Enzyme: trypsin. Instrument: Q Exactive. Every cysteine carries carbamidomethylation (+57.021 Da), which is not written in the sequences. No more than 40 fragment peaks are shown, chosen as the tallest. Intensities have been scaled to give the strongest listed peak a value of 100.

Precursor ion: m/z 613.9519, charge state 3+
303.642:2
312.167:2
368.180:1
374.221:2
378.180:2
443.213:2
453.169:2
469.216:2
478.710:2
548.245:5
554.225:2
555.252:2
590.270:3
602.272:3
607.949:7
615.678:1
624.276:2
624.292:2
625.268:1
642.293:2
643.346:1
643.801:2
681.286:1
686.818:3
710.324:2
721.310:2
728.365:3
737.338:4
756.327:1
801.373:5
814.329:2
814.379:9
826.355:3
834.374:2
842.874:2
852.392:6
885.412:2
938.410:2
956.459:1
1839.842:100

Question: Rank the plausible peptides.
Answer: HTQTSSGGQAASSHEQAR
Certainty: 0.99

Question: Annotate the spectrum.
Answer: {"prec": 1839.84, "y7": 814.38, "prec-H2O+++": 607.95, "y16++": 801.37, "b12-H2O++": 548.25, "y15++": 737.34, "y14++": 686.82, "y17-H2O++": 842.87, "y8++": 443.21, "y3": 374.22, "b6-H2O": 624.28, "y8": 885.41, "b10-H2O++": 469.22, "y6-NH3": 710.32, "b6": 642.29, "b5": 555.25, "b10-NH3": 938.41, "b8": 756.33, "y9": 956.46, "b6-NH3": 625.27, "b7-H2O": 681.29}